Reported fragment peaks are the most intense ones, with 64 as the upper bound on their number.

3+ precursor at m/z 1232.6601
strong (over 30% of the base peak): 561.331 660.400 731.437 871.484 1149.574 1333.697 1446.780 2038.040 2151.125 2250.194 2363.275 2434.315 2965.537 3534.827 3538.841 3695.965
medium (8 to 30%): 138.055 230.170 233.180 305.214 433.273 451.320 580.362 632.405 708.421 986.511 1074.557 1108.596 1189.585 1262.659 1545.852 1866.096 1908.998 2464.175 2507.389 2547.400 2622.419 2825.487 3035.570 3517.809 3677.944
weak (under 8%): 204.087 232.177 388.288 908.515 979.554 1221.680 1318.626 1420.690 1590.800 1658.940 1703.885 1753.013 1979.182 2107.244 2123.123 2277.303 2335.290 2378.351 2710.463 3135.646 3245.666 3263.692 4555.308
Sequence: [TMTpro]-QQVAPMDDETGK[TMTpro]ELVLALYDYQEK[TMTpro] (99%)
Mods: a TMTpro tag on the N-terminus, a TMTpro tag on K12 and a TMTpro tag on K24 | Molecular formula: C146[13C]21H266N32[15N]6O52S | Calculated monoisotopic mass: 3694.9586 Da | Bonds covered: 20 of 23 | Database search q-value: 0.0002 | Measured neutral mass: 3694.958 Da | Order not shown by the fragments: P5-D7, G11-K12
What each peak is: {"305.214": "whole tag", "433.273": "b1+", "451.320": "y1+", "561.331": "b2+", "580.362": "y2+", "632.405": "a3+", "660.400": "b3+", "708.421": "y3+", "731.437": "b4+", "871.484": "y4+", "986.511": "y5+", "1074.557": "b7+", "1149.574": "y6+", "1189.585": "b8+", "1262.659": "y7+", "1318.626": "b9+", "1333.697": "y8+", "1446.780": "y9+", "1545.852": "y10+", "1658.940": "y11+", "1908.998": "b12+", "2038.040": "b13+", "2123.123": "a14+", "2151.125": "b14+", "2250.194": "b15+", "2277.303": "y14+", "2335.290": "a16+", "2363.275": "b16+", "2378.351": "y15+", "2434.315": "b17+", "2507.389": "y16+", "2547.400": "b18+", "2622.419": "y17+", "2710.463": "b19+", "2825.487": "b20+", "2965.537": "y20+", "3135.646": "y22+", "3245.666": "b23+", "3263.692": "y23+", "3695.965": "p+"}

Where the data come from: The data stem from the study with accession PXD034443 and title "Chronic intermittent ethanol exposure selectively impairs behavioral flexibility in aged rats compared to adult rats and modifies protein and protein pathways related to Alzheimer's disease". Origin (species): Rattus norvegicus. Recorded for this sample: material: hippocampus; time: aged (70 weeks old at start); tmt mix: ethanol gavage and water gavage rats; fraction: 23. Digested with trypsin. The experiment used Q Exactive HF as its mass spectrometer.